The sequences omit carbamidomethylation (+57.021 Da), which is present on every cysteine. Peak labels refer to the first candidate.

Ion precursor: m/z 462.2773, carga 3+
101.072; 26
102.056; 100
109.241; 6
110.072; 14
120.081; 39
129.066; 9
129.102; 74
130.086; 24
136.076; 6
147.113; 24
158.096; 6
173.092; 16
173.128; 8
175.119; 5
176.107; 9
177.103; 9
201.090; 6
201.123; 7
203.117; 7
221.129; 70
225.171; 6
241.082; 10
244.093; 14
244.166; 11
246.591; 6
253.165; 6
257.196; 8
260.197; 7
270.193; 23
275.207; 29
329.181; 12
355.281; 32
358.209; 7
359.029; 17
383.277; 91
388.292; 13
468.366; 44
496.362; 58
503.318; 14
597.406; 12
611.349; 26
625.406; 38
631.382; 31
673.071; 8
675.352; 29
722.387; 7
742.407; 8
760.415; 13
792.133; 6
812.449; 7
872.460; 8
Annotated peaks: 147.113 = y1; 275.207 = y2; 388.292 = y3; 503.318 = y4; 631.382 = y6; 760.415 = y7; 270.193 = b2; 383.277 = b3; 496.362 = b4; 625.406 = b5; 129.102 = y1-H2O; 130.086 = y1-NH3; 257.196 = y2-H2O; 742.407 = y7-H2O; 253.165 = b2-NH3; 611.349 = b11-NH3++; 355.281 = a3; 468.366 = a4; 597.406 = a5; 101.072 = int(GA-CO); 129.066 = int(GA); 244.093 = int(GAD); 102.056 = immonium E
Match: RLLIEEGADIKK
Chance of being right: 99%
Mods: none
Formula: C61H109N17O19
Theoretical neutral mass: 1383.8086 Da
From protein: Succinate--CoA ligase [ADP-forming] subunit beta (sucC, Q7WKM5)
Protein positions: 95-106
Species: Bordetella bronchiseptica
Observed mass: 1383.810 Da
Order not shown by the fragments: R1-L2, G7-A8

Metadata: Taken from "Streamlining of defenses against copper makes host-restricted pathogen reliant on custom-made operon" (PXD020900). Species: Bordetella bronchiseptica. Recorded for this sample: material: cells; medium: Stainer-Scholte medium. The digest was prepared with trypsin. The instrument was Q Exactive.